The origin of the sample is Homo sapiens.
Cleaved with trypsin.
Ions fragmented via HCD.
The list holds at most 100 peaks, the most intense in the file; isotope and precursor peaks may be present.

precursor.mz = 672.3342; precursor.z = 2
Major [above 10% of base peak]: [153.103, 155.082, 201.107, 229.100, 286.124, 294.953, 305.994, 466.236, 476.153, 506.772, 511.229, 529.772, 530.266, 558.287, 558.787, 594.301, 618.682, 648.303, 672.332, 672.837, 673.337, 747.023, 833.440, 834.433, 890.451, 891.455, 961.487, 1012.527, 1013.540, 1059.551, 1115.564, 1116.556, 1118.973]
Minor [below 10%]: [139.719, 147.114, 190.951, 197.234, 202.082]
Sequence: PMGPAGPAAQYQR
Estimated confidence: firm
Lower-ranked matches: none in contention
Modified residues: none | Molecular formula: C58H90N18O17S | Calculated monoisotopic mass: 1342.6452 Da | Mass error: +6.4 ppm | Protein: SWI/SNF-related matrix-associated actin-dependent regulator of chromatin subfamily D member 2 (SMARCD2, Q92925) | Protein positions: 61-73 | Organism: Homo sapiens
Assigned peaks: 466.236 y3, 594.301 y4, 833.440 y7, 890.451 y8, 961.487 y9, 529.772 y10^2, 1115.564 y11, 558.287 y11^2, 229.100 b2, 286.124 b3, 511.229 b6, 648.303 y5-NH3, 201.107 a2, 672.332 p^2, 155.082 int GP, 558.787 y11^2 M+1, 672.837 p^2 M+1, 673.337 p^2 M+2, 891.455 y8 M+1